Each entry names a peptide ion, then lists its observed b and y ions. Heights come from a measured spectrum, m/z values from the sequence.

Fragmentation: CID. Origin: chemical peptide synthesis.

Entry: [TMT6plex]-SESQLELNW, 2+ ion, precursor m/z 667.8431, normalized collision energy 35
(205.097, 7) (y1)
(317.202, 1) (b1)
(319.140, 38) (y2)
(432.224, 21) (y3)
(446.245, 5) (b2)
(533.277, 4) (b3)
(561.267, 11) (y4)
(661.335, 14) (b4)
(674.351, 2) (y5)
(774.419, 35) (b5)
(802.409, 2) (y6)
(889.441, 2) (y7)
(903.462, 100) (b6)
(1016.546, 91) (b7)
(1018.484, 4) (y8)
(1130.589, 33) (b8)

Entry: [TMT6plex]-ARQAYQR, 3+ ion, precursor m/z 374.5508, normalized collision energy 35
(152.092, 2) (y2^2)
(175.119, 34) (y1)
(229.158, 43) (b2^2)
(233.624, 4) (y3^2)
(269.143, 3) (y4^2)
(293.187, 14) (b3^2)
(301.207, 14) (b1)
(303.178, 27) (y2)
(328.706, 24) (b4^2)
(333.172, 4) (y5^2)
(410.237, 44) (b5^2)
(411.222, 15) (y6^2)
(457.308, 10) (b2)
(466.241, 54) (y3)
(474.267, 100) (b6^2)
(537.278, 24) (y4)
(656.404, 1) (b4)
(665.337, 13) (y5)
(819.467, 1) (b5)

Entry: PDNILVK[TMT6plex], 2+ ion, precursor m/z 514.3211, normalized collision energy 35
(213.087, 4) (b2)
(327.130, 17) (b3)
(376.276, 86) (y1)
(440.214, 49) (b4)
(465.795, 3) (y6^2)
(475.344, 95) (y2)
(553.298, 42) (b5)
(588.428, 100) (y3)
(652.366, 37) (b6)
(701.512, 7) (y4)
(815.555, 7) (y5)
(930.582, 1) (y6)